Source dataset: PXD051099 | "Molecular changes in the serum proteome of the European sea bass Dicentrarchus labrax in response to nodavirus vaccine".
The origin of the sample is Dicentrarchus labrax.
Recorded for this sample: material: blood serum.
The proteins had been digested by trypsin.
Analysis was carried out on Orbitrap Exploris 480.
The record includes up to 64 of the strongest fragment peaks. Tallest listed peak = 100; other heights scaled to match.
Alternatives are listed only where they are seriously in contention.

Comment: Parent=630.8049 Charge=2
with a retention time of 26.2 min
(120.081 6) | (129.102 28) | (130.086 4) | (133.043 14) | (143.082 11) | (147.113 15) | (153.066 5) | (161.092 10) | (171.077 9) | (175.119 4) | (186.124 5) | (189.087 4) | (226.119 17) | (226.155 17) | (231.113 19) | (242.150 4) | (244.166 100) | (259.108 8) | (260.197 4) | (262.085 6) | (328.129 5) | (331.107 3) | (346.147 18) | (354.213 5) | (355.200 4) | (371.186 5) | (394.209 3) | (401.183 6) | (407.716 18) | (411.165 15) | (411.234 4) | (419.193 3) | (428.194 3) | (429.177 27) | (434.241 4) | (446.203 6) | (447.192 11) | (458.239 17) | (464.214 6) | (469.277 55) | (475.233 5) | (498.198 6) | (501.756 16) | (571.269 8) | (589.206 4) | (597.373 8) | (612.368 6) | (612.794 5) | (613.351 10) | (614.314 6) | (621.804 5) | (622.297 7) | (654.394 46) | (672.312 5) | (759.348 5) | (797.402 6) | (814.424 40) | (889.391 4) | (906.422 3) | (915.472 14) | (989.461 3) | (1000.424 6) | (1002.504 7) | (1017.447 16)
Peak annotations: imm(F) at 120.081; y1-H2O at 129.102; y1-NH3 at 130.086; imm(C(cam)) at 133.043; y1 at 147.113; internal ST-CO at 161.092; internal ST-H2O at 171.077; internal GK at 186.124; internal ST at 189.087; internal PQ at 226.119; y2-H2O at 226.155; a2 at 231.113; y2 at 244.166; b2 at 259.108; internal TC[Carbamidomethyl] at 262.085; b3-H2O at 328.129; y3-H2O at 354.213; y3-NH3 at 355.200; y7++ at 407.716; internal GKPQ at 411.234; a4 at 419.193; b4-H2O at 429.177; b4 at 447.192; y8++ at 458.239; y4 at 469.277; y9++ at 501.756; b5-H2O at 589.206; y5 at 597.373; precursor-H2O++ at 621.804; precursor-NH3++ at 622.297; y6 at 654.394; y7-NH3 at 797.402; y7 at 814.424; b8 at 889.391; y8 at 915.472; b9-NH3 at 1000.424; y9 at 1002.504; b9 at 1017.447
Ranking:
- [Gln->pyro-Glu]-QFSTC[Carbamidomethyl]GKPQPK | high, 99%
PTMs: cyclisation to pyroglutamate on the N-terminus and carbamidomethylation on C5 | Formula: C55H85N15O17S | Calculated mass: 1259.5969 Da | Share of listed intensity explained: 79% | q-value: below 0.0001